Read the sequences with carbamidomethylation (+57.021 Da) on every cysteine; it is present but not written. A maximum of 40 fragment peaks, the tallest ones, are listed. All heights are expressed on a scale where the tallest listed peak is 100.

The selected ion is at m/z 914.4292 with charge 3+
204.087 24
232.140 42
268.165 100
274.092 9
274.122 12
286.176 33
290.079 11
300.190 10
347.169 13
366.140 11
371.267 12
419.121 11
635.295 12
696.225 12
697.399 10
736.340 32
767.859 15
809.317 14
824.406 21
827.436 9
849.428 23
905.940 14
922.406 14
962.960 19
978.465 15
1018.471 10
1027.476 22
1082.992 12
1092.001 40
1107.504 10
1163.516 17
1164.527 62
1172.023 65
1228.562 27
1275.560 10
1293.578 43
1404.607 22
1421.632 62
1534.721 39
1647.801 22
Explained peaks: y2 +GR 232.140, y3 +D 347.169, y5 +CK 635.295, y6 +T 736.340, y7 +I 849.428, y8 +E 978.465, y9 +E 1107.504, y10 +G 1164.527, y11 +E 1293.578, y12 +Q 1421.632, y13 +I 1534.721, y13²⁺ 767.859, y14 +L 1647.801, y14²⁺ 824.406, y15²⁺ +Y 905.940, y16²⁺ +N 962.960, y17²⁺ +E 1027.476, y18²⁺ +Q[+0.9840] 1092.001, y19²⁺ +C 1172.023, y20²⁺ +L 1228.562, b3 +VSV 286.176, y11-H2O 1275.560, y12-NH3 1404.607, y17-H2O²⁺ 1018.471, y18-H2O²⁺ 1082.992, y19-NH3²⁺ 1163.516, b3-H2O 268.165, int LC 274.122, int CQ[+0.9840] 290.079, int SVL 300.190, int CQ[+0.9840]E 419.121
Peptide matches: {"VSVLCQ[+0.9840]ENYLIQEGEEITCKDGR": "very strong"}
Molecular formula: C114H185N31O43S2
Intensity explained: 88%
Bonds covered: 18 of 22
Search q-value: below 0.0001
Taxon: Homo sapiens
Residues the ladder does not order: V1-V3, C19-K20, G22-R23

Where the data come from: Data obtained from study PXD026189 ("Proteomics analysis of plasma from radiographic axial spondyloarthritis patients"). The biological source of the sample is Homo sapiens. Sample details: material: depleted plasma; treatment: adalimumab; clinical group: axial spondyloarthritis, non-responder. Enzyme: trypsin. Measured on Q Exactive HF.